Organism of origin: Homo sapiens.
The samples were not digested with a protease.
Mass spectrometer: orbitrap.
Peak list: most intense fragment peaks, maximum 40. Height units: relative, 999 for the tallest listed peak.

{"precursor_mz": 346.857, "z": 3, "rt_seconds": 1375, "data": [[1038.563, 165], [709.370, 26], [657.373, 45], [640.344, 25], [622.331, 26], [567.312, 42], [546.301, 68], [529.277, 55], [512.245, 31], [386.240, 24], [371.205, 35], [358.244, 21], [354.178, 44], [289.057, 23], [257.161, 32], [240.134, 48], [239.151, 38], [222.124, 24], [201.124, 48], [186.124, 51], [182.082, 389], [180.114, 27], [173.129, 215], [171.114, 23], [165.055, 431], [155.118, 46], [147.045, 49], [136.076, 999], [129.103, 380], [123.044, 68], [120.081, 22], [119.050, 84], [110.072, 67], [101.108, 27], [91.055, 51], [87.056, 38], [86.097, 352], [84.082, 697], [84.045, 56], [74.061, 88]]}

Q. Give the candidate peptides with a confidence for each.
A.
#1 KQNTGKSLY (almost certain, 99%)

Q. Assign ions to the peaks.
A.
182.082 → y1
567.312 → y5
257.161 → b2
371.205 → b3
529.277 → b5
657.373 → b6
239.151 → b2-H2O
240.134 → b2-NH3
354.178 → b3-NH3
512.245 → b5-NH3
640.344 → b6-NH3
101.108 → a1
1038.563 → precursor
173.129 → int SL-CO
186.124 → int GK
201.124 → int SL
386.240 → int GKSL
74.061 → imm(T)
84.045 → imm(Q-NH3)
84.082 → imm(K-NH3)
86.097 → imm(L/I)
87.056 → imm(N)
136.076 → imm(Y)

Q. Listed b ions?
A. b2, b3, b5 and b6.

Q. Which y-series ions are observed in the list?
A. y1 and y5.